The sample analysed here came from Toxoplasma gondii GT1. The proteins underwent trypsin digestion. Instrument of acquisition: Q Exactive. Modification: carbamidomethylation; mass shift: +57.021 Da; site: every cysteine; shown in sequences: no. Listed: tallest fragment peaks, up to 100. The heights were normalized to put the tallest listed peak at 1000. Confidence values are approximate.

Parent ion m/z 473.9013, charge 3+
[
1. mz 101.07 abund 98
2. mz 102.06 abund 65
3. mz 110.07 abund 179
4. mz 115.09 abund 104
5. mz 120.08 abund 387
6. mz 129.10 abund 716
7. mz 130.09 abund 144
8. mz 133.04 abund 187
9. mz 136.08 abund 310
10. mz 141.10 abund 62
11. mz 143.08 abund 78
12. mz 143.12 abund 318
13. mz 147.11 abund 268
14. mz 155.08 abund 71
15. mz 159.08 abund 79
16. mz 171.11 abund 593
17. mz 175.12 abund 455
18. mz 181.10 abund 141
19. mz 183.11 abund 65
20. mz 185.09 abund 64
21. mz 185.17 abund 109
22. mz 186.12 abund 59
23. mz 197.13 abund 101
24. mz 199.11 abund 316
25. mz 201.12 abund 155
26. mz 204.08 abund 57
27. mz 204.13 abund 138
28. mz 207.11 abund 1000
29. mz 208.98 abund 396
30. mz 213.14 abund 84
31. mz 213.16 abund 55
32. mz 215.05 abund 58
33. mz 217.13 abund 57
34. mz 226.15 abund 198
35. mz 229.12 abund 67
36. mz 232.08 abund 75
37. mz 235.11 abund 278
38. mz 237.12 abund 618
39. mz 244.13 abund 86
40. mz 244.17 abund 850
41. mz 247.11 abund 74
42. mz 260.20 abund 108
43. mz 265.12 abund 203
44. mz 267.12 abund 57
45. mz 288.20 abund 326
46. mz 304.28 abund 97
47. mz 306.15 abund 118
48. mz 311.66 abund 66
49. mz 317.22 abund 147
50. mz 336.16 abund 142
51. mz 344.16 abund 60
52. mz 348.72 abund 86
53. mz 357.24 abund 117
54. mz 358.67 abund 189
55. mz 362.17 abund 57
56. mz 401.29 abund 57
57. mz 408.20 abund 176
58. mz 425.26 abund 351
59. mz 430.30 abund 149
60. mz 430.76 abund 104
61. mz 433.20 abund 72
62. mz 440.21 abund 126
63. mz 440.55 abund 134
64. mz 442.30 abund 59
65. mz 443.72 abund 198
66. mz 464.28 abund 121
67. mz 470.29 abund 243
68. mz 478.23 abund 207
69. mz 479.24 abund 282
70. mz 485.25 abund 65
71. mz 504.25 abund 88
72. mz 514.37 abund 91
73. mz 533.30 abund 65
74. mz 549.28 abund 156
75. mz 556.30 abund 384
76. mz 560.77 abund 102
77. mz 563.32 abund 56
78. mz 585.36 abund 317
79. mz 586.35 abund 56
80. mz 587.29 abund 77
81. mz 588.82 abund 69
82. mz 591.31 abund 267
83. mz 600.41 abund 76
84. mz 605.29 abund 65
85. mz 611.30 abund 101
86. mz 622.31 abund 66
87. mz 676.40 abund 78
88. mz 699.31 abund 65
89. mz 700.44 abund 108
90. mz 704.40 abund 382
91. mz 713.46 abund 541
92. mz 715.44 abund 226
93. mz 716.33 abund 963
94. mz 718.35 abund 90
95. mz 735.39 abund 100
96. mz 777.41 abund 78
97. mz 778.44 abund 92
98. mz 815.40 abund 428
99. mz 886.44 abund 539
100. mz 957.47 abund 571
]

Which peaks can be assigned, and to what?
y1 +R = 175.12, y2 +I = 288.20, y3 +H = 425.26, y3^2+ = 213.14, y4 +M = 556.30, y5 +C = 716.33, y5^2+ = 358.67, y6 +V = 815.40, y6^2+ = 408.20, y7 +A = 886.44, y7^2+ = 443.72, y8 +A = 957.47, y8^2+ = 479.24, y9^2+ +Y = 560.77, y10^2+ +T = 611.30, b2 +TP = 199.11, b6 = 605.29, y5-NH3 = 699.31, b2-H2O = 181.10, b6-H2O = 587.29, a2 = 171.11, internal YAA = 306.15, internal TYA = 336.16, internal PTY-H2O = 344.16, internal PTY = 362.17, immonium H = 110.07, immonium C(cam) = 133.04, immonium Y = 136.08

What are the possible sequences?
TPTYAAVCMHIR [0.99]
Likely co-fragmented peptide: SFKDILPK (2+), giving y1 = 147.11, b2 = 235.11, y2 = 244.17, b4 = 478.23, y5 = 585.36, b5 = 591.31, b6 = 704.40, y6 = 713.46